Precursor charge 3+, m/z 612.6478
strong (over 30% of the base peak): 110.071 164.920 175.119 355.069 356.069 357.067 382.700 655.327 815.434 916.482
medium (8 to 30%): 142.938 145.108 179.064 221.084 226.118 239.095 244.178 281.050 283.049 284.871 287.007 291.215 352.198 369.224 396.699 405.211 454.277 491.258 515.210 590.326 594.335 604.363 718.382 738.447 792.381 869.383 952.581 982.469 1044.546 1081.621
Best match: [+144.1021]-HTGTNHQTPQVSATGR (99%)
Modifications: an iTRAQ 4-plex tag on the N-terminus
Elemental formula: C72[13C]3H122N27[15N]O26
Theoretical neutral mass: 1834.9156 Da
Precursor error: +3.2 ppm
Matched intensity: 35%
Cleavages seen: 8 of 15
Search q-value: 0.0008
Source protein: Receptor accessory protein 6 (Reep6, D3YTR1)
Organism: Mus musculus
Observed mass: 1834.922 Da
Order not fixed by the main ion series: H1-N5, S12-G15
Interpreted peaks: 110.071 = H immonium; 145.108 = cleaved tag; 175.119 = y1+; 396.699 = b6++; 491.258 = y5+; 590.326 = y6+; 655.327 = b5+; 718.382 = y7+; 792.381 = b6+; 815.434 = y8+; 916.482 = y9+; 1044.546 = y10+

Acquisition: The origin of the sample is Mus musculus. The proteins were cleaved with trypsin. Mass spectrometer: Q Exactive.